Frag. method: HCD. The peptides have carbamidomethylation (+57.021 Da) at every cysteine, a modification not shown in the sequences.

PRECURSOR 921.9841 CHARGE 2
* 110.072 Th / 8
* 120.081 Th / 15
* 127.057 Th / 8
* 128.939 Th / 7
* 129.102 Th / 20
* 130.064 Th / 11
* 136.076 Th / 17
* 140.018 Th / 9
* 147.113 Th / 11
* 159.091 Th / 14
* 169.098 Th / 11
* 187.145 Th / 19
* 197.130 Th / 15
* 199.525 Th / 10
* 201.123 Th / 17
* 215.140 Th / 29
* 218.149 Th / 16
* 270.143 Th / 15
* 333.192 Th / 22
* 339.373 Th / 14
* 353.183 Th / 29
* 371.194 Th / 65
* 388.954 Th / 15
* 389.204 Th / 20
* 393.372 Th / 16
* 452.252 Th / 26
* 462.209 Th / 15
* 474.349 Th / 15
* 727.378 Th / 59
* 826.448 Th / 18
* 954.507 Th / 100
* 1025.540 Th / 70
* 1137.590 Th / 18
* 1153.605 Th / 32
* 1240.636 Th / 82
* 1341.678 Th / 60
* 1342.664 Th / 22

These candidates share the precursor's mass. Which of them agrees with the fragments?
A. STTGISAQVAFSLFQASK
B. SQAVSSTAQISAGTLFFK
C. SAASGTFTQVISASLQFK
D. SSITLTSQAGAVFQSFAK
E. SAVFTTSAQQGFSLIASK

Best fit: D
The b and y ion matches total 1 for A, 1 for B, 1 for C, 11 for D and 1 for E.

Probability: 0.99
Annotated peaks: 120.081 -> immonium F, 129.102 -> y1-H2O, 147.113 -> y1, 187.145 -> int(IT-CO), 197.130 -> int(IT-H2O), 201.123 -> y2-NH3, 215.140 -> int(IT), 218.149 -> y2, 270.143 -> b3-H2O, 371.194 -> b4-H2O, 389.204 -> b4, 452.252 -> y4, 727.378 -> y6, 826.448 -> y7, 954.507 -> y9, 1025.540 -> y10, 1153.605 -> y11, 1240.636 -> y12, 1341.678 -> y13